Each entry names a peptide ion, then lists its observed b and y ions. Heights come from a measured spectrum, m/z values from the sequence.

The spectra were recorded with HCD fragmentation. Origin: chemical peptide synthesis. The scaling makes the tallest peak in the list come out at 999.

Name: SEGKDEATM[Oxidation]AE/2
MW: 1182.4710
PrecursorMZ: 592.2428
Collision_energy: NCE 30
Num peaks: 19
148.060 559 y1
217.082 569 b2
219.098 999 y2
274.103 30 b3
366.133 290 y3
402.198 60 b4
409.680 80 b8²⁺
467.181 160 y4
483.198 360 b9²⁺
517.225 100 b5
518.716 100 b10²⁺
538.218 70 y5
646.268 140 b6
717.305 260 b7
818.353 330 b8
910.382 30 y8
965.388 350 b9
967.404 410 y9
1036.425 140 b10

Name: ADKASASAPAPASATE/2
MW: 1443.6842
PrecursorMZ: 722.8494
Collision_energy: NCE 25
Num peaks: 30
148.060 150 y1
249.108 999 y2
315.166 40 b3
320.145 120 y3
386.203 100 b4
407.177 120 y4
435.719 20 b10²⁺
473.235 110 b5
478.214 20 y5
484.246 50 b11²⁺
519.764 80 b12²⁺
544.273 160 b6
563.280 90 b13²⁺
575.267 779 y6
598.799 110 b14²⁺
631.305 190 b7
646.304 40 y7
649.323 210 b15²⁺
702.342 350 b8
743.357 380 y8
799.394 30 b9
814.394 100 y9
870.432 340 b10
901.426 40 y10
972.463 20 y11
1038.521 100 b12
1059.495 10 y12
1125.553 60 b13
1196.591 160 b14
1297.638 10 b15

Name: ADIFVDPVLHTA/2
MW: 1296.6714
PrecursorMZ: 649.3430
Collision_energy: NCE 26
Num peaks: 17
187.071 90 b2
191.103 20 y2
300.155 669 b3
319.187 20 y6²⁺
328.162 260 y3
441.246 110 y4
447.224 350 b4
499.769 80 y9²⁺
540.314 30 y5
546.292 170 b5
556.311 50 y10²⁺
637.367 839 y6
752.394 999 y7
851.462 879 y8
857.440 20 b8
998.531 829 y9
1111.615 50 y10